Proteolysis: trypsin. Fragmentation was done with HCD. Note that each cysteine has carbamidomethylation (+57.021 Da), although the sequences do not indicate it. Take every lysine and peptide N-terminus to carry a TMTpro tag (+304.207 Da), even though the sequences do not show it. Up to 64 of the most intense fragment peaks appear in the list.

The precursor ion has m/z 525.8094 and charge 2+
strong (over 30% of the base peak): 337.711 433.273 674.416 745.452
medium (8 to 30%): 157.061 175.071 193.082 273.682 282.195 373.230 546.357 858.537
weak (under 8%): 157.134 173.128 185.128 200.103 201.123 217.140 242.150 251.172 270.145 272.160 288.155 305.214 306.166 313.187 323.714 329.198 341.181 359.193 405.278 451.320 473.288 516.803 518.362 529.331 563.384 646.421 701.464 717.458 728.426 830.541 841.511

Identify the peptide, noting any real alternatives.
#1 QLQALSS [near certain, 98%]

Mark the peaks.
157.13 [internal AL-CO], 173.13 [internal LS-CO], 175.07 [y2-H2O], 185.13 [internal AL], 193.08 [y2], 200.10 [internal QA], 201.12 [internal LS], 242.15 [internal LQ], 272.16 [internal ALS], 288.16 [y3-H2O], 305.21 [tag ion], 306.17 [y3], 313.19 [internal LQA], 359.19 [y4-H2O], 405.28 [a1], 433.27 [b1], 516.80 [precursor-H2O²⁺], 518.36 [a2], 529.33 [b2-NH3], 546.36 [b2], 646.42 [a3], 674.42 [b3], 717.46 [a4], 728.43 [b4-NH3], 745.45 [b4], 830.54 [a5], 841.51 [b5-NH3], 858.54 [b5]

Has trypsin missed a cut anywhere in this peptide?
Missed cleavages: none.

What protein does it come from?
Radixin (Rdx, P26043), residues 527 to 533.

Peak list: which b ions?
b1, b2, b3, b4 and b5.